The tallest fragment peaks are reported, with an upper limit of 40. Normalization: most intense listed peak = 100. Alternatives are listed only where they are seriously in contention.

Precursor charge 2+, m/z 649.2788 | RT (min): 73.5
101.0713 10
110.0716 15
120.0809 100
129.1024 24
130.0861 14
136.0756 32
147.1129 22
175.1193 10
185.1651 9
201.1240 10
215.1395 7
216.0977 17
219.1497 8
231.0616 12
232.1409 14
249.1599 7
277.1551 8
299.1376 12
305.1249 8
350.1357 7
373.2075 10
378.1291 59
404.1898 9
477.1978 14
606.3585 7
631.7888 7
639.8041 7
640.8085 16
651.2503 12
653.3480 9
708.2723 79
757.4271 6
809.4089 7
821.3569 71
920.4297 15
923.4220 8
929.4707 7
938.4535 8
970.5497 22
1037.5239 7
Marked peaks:
mz,ion
120.0809,immonium F
708.2723,y7
821.3569,y8
378.1291,b3
920.4297,y9
232.1409,y2
477.1978,b4
651.2503,y6
231.0616,b2
175.1193,y1
350.1357,a3
Leading candidate: DDFVIGGC[+57.0215]SDGR [very high, 99%]
Mods: carbamidomethylation on C8
Molecular formula: C52H80N16O21S
Calculated monoisotopic mass: 1296.5405 Da
Mass error: +2.0 ppm
Share of listed intensity explained: 54%
Bond coverage: 7 of 11
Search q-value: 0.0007
Measured neutral mass: 1296.543 Da

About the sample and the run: The digestion used trypsin. Fragmentation by HCD.